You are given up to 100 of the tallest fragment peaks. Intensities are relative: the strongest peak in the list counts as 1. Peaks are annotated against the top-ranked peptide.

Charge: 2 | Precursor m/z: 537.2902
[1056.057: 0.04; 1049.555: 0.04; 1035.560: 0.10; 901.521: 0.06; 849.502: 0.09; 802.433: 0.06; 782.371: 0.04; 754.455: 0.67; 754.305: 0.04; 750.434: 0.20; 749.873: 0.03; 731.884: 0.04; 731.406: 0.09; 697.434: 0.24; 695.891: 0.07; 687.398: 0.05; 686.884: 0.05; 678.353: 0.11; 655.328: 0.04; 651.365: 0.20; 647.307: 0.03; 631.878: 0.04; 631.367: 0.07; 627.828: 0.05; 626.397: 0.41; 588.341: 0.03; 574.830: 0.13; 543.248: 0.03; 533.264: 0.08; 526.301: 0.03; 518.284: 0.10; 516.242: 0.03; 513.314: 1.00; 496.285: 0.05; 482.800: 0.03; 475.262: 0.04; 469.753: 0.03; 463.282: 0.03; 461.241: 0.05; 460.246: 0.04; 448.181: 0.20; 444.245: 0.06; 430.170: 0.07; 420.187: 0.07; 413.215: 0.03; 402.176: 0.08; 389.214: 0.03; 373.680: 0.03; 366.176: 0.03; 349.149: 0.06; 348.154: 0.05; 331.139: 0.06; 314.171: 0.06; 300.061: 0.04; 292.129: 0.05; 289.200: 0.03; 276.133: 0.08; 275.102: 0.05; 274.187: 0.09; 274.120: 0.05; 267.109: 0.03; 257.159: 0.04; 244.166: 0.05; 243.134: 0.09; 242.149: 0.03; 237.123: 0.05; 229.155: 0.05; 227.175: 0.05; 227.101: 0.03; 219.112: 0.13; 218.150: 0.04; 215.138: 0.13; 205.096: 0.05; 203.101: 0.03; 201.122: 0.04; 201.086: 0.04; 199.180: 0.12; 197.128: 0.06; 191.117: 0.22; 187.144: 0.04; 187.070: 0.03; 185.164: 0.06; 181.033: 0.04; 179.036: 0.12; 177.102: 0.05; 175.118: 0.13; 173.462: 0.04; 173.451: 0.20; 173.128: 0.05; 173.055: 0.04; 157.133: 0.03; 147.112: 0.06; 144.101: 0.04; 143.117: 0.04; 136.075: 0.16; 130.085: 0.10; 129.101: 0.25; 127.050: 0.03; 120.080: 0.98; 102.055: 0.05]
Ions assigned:
* 120.080 = immonium F
* 173.055 = b2
* 175.118 = y1
* 177.102 = internal-GF-CO
* 205.096 = internal-GF
* 242.149 = internal-IQ
* 276.133 = internal-FGA
* 292.129 = a3
* 420.187 = a5
* 430.170 = b5-H2O
* 448.181 = b5
* 496.285 = y4-NH3
* 513.314 = y4
* 626.397 = y5
* 697.434 = y6
* 754.455 = y7
* 901.521 = y8
Shortlist:
- N[+0.9840]GFGALPIQR, 0.98
Error: -0.6 ppm | Explained intensity: 43% | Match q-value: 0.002 | Precursor neutral mass: 1072.566 Da | Order taken from the database: N1-G2, P7-Q9

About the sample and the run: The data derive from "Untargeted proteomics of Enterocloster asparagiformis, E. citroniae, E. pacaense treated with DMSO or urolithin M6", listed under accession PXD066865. Sample details: material: cell lysate; treatment: vehicle (DMSO); time: 4 h. The peptides come from proteins digested with trypsin. Instrument of acquisition: Orbitrap Fusion.